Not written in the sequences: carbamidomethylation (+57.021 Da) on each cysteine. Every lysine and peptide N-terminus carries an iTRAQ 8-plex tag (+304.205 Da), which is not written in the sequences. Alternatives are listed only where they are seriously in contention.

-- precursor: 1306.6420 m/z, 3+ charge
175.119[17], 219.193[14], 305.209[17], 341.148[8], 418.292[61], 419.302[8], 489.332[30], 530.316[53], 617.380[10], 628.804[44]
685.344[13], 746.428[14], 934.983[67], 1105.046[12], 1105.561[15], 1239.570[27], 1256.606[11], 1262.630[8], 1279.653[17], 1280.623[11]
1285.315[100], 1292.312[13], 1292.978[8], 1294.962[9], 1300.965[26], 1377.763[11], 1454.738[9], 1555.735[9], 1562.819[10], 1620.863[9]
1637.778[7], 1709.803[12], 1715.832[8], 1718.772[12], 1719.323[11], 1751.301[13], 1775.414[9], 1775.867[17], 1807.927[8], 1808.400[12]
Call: IAQETNTSVEANM(ox)PQDWVLTIPSYYTDAQRR, 0.90
Error: -4.3 ppm
Intensity explained: 67%
Bonds covered: 10 of 30
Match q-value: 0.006
Precursor neutral mass: 3916.904 Da
Order taken from the database: Q3-E4, T5-N12, P14-D16, W17-T20, P22-D27, A28-R30
Fragment matches:
y1: 175.119
y4: 530.316
y10: 1256.606
y10 2+: 628.804
y11 2+: 685.344
y15 2+: 934.983
y18 2+: 1105.046
b1: 418.292
b2: 489.332
b4: 746.428
b12: 1562.819
b13: 1709.803
y10-NH3: 1239.570
parent-CH4SO 3+: 1285.315
parent-NH3 3+: 1300.965
tag ion: 305.209

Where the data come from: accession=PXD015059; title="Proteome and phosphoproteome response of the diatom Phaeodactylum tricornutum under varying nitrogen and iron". The biological source of the sample is Phaeodactylum tricornutum. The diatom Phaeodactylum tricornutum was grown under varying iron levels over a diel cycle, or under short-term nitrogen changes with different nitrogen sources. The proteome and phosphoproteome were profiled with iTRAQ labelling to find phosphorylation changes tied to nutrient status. Digestion of the proteins employed trypsin. Instrument for these spectra: LTQ Orbitrap Velos.